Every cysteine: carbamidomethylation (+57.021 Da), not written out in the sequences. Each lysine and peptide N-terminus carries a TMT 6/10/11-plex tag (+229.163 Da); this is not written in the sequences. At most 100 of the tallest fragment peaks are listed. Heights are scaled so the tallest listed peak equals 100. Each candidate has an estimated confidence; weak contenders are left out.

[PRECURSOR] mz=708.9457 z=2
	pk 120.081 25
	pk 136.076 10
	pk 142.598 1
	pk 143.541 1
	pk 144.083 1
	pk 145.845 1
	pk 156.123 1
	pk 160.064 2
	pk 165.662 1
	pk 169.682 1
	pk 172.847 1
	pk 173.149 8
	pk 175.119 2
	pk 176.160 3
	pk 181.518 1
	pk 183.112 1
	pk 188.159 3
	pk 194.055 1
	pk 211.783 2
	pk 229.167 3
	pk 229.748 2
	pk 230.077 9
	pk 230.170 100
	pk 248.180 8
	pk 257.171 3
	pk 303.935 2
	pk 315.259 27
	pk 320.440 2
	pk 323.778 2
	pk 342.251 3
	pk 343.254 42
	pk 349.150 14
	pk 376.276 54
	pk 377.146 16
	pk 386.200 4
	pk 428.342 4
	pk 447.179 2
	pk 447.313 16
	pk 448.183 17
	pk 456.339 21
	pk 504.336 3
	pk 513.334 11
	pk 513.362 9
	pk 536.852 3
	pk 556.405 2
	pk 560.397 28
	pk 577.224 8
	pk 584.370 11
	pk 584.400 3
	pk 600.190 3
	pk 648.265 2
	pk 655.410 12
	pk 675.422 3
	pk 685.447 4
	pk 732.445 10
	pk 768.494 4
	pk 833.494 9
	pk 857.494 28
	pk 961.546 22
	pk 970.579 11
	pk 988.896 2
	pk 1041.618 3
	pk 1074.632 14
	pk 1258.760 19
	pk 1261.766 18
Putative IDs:
- LLGATGDLAK, probability 0.99
Modifications: only the fixed ones | Molecular formula: C58[13C]8H115N13[15N]2O18 | Mass error: +1.0 ppm | Protein match: GDH/6PGL endoplasmic bifunctional protein (H6PD, O95479) | Species: Homo sapiens | Observed mass: 1415.877 Da | Cleavage: one end was not made by the enzyme | Stretches of unproven order: none
Fragment annotation:
376.276  y1
447.313  y2
560.397  y3
675.422  y4
732.445  y5
833.494  y6
961.546  y8
1074.632  y9
343.254  b1
456.339  b2
513.362  b3
584.400  b4
685.447  b5
857.494  b7
970.579  b8
1041.618  b9
315.259  a1
428.342  a2
556.405  a4
230.170  cleaved tag

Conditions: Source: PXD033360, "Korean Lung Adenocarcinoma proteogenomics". The sample was obtained from Homo sapiens. Proteins were digested with trypsin. The instrument was Q Exactive, and the fragmentation method was HCD.